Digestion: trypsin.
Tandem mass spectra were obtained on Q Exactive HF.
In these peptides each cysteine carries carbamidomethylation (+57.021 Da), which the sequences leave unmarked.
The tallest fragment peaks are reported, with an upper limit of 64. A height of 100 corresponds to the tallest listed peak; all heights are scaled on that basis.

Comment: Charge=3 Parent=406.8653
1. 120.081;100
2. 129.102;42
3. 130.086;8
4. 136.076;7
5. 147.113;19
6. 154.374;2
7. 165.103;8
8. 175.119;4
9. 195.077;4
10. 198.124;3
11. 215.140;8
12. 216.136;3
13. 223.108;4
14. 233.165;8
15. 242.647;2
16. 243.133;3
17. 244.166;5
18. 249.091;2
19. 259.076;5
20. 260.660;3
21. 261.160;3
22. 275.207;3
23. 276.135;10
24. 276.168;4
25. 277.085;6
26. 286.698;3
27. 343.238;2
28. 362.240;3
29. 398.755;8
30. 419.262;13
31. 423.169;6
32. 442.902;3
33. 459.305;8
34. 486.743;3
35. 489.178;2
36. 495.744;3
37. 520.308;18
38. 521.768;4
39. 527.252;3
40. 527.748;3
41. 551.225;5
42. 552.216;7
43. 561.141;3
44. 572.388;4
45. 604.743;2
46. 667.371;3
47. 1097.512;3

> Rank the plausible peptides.
FQM[Oxidation]EFTGSKK
Estimated confidence: confident, 99%

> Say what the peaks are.
imm. F 120.081
y1-H2O 129.102
y1-NH3 130.086
y1 147.113
int. SK-H2O 198.124
int. SK 216.136
int. M[Oxidation]E-CO 249.091
int. M[Oxidation]E-H2O 259.076
y5++ 260.660
y2 275.207
b2 276.135
int. M[Oxidation]E 277.085
y3 362.240
y4 419.262
b3 423.169
y5 520.308
y9-H2O++ 527.252
y9-NH3++ 527.748
b4 552.216
y6 667.371

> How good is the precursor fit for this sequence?
Using the theoretical m/z of 406.8656, one obtains an error of -0.8 ppm.

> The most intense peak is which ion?
m/z: 120.081 | Ion: imm. F | Description: the immonium ion of phenylalanine

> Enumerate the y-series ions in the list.
y1, y2, y3, y4, y5 and y6.

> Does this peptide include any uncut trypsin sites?
1 skipped, after K9.